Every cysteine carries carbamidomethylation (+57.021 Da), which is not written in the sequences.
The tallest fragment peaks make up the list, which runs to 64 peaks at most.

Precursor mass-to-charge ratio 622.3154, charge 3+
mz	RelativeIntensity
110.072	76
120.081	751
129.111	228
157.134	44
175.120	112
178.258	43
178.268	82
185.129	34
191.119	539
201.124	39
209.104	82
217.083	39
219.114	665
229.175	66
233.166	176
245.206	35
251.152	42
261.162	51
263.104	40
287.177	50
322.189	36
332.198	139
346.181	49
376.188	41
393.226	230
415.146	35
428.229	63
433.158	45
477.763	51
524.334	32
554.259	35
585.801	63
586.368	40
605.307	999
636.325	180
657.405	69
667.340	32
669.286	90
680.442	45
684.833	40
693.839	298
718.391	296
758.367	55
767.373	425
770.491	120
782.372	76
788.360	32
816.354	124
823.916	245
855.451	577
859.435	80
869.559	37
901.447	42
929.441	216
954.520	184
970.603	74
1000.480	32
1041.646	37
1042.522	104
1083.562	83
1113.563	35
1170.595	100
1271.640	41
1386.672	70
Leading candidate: FALFDTSEVHIPDFAR (firm)
Mods: none; Formula: C87H125N21O25; Precursor error: +4.7 ppm; Cleavages seen: 13 of 15; From protein: Cyclic di-GMP-binding protein (celB, Q2K9Z0); Position in protein: 512-527; Taxon: Rhizobium etli; Measured neutral mass: 1863.924 Da; Residues whose order the peaks leave open: P12-D13, F14-A15
Fragment ions: 110.072 [immonium H] | 120.081 [immonium F] | 157.134 [int(AL-CO)] | 175.120 [y1] | 185.129 [int(AL)] | 191.119 [a2] | 217.083 [int(DT)] | 219.114 [b2] | 233.166 [int(LF-CO)] | 251.152 [int(HI)] | 261.162 [int(LF)] | 263.104 [int(FD)] | 332.198 [b3] | 376.188 [int(LFD)] | 393.226 [y3] | 428.229 [y7++] | 433.158 [int(DTSE)] | 477.763 [y8++] | 585.801 [y10++] | 605.307 [y5] | 636.325 [y11++] | 684.833 [y12-H2O++] | 693.839 [y12++] | 718.391 [y6] | 758.367 [y13-H2O++] | 767.373 [y13++] | 782.372 [b7] | 823.916 [y14++] | 855.451 [y7] | 859.435 [y15++] | 954.520 [y8] | 1083.562 [y9] | 1170.595 [y10] | 1271.640 [y11] | 1386.672 [y12]

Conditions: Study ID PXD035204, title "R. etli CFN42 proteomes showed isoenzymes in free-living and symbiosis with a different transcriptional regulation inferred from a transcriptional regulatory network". This sample is of Rhizobium etli CFN 42 origin. Conditions of this sample: strain: CFN42; material: bacteroids from root nodules; setting: symbiosis with Phaseolus vulgaris; time: 18 days post-inoculation. The enzyme used for digestion was trypsin. Instrument and fragmentation method: LTQ, HCD.